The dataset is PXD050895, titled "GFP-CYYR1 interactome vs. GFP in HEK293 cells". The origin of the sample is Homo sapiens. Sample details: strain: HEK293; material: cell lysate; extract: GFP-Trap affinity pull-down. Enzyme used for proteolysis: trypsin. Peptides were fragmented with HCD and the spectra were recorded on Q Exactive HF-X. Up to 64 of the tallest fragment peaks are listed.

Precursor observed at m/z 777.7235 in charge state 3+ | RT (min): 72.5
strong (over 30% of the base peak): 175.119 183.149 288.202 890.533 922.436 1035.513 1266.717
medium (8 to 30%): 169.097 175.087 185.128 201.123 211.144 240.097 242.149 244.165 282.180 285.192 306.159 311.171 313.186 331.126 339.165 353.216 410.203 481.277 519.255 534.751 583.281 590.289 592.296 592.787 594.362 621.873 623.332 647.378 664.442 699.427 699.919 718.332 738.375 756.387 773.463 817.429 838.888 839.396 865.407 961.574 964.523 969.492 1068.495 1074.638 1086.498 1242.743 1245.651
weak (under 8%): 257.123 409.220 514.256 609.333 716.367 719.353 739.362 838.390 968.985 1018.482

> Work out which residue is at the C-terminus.
R, arginine.

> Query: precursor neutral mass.
The m/z less the proton mass (1.00728), all multiplied by 3, is 2330.149 Da.

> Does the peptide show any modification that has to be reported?
Nope.

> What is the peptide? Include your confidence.
QQVASLETNDPILGFQATNER - 99%

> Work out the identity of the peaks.
mz,ion
175.12,y_1
519.26,y_4
590.29,y_5
865.41,y_7
922.44,y_8
1035.51,y_9
1245.65,y_11
623.33,y_11²⁺
257.12,b_2
514.26,b_5
756.39,b_7
1086.50,b_10
1018.48,y_9-NH3
240.10,b_2-NH3
339.17,b_3-NH3
409.22,b_4-H2O
410.20,b_4-NH3
609.33,b_6-H2O
738.38,b_7-H2O
739.36,b_7-NH3
1068.50,b_10-H2O
331.13,internal TND

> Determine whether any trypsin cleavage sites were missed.
No missed cleavages.

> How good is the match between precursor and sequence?
Referenced to the computed m/z of 777.7240, the error is -0.7 ppm.

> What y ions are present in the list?
y1, y4, y5, y7, y8, y9 and y11.